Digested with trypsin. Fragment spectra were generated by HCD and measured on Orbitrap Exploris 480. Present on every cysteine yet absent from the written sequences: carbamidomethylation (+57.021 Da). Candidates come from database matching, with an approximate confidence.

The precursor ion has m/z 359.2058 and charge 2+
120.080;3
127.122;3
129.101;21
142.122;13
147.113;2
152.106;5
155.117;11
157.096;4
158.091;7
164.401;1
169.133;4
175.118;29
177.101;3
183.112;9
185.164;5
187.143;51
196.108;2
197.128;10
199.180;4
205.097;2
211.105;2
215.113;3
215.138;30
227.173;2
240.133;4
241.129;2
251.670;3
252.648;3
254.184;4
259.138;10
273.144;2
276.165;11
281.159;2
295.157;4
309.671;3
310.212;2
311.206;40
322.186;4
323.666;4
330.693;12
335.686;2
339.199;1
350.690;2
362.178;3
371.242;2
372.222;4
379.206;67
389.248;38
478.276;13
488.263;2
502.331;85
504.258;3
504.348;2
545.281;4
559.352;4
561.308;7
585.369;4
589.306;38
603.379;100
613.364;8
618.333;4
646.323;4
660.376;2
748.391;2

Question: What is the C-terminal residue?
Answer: Arginine, R.

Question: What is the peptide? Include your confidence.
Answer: GVT(-18.01)VGFR
Confidence in the match: 90%
Could also be: none

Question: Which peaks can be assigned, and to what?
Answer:
ion	m/z
F immonium	120.080
a2	129.101
b2	157.096
y1-NH3	158.091
y1	175.118
b3	240.133
y5 2+	281.159
a4	311.206
y2	322.186
y6 2+	330.693
b4	339.199
precursor-NH3 2+	350.690
y3-NH3	362.178
y3	379.206
y4	478.276
y5	561.308
y6	660.376